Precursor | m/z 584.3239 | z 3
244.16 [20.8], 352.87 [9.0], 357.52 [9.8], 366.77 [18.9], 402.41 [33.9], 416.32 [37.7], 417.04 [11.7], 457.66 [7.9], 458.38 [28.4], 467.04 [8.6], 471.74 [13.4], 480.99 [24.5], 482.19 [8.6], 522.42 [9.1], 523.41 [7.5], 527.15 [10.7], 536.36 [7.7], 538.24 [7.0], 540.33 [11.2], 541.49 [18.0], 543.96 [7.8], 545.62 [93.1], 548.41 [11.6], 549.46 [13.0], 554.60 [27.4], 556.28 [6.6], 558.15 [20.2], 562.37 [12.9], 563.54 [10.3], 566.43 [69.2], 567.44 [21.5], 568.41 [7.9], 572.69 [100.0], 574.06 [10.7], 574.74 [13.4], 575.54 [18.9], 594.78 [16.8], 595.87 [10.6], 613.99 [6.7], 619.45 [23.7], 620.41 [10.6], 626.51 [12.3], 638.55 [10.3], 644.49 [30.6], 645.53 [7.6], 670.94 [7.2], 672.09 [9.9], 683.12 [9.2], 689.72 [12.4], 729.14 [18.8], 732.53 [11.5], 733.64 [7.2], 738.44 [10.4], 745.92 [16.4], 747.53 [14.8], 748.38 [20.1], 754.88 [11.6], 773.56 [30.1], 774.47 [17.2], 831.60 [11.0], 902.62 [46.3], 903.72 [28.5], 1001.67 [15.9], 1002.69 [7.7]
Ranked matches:
  EKELHLVEEVSTLPK	secure
Mods: none
Elemental formula: C78H131N19O26
Theoretical neutral mass: 1749.9513 Da
Bonds covered: 9 of 14
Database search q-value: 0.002
Protein match: PDZ domain-containing protein 8 (Pdzd8, B9EJ80)
Position in protein: 805-819
Precursor neutral mass: 1749.950 Da
Order not shown by the fragments: E1-K2, L4-H5, V10-S11, T12-L13, P14-K15
Peak assignments: 244.16 (y2); 416.32 (b7-H2O(2+)); 458.38 (y4); 480.99 (b8-H2O(2+)); 545.62 (y5 or b9-H2O(2+)); 554.60 (b9(2+)); 558.15 (y10(2+)); 619.45 (b5-H2O); 626.51 (y11(2+) or y6-H2O); 638.55 (b11-H2O(2+)); 644.49 (y6); 645.53 (y6 M+1); 683.12 (y12(2+)); 732.53 (b6-H2O); 747.53 (y13(2+)); 773.56 (y7); 774.47 (y7 M+1); 831.60 (b7-H2O); 902.62 (y8); 903.72 (y8 M+1); 1001.67 (y9); 1002.69 (y9 M+1)

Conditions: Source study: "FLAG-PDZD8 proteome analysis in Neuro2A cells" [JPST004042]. The sample was taken from Mus musculus. Recorded for this sample: strain: Neuro2A; material: cells; extract: anti-FLAG immunoprecipitate, SDS-PAGE separated. Proteolysis: trypsin. Source instrument: LTQ Orbitrap. Fragment masses are of low resolution, good to about 0.5 m/z.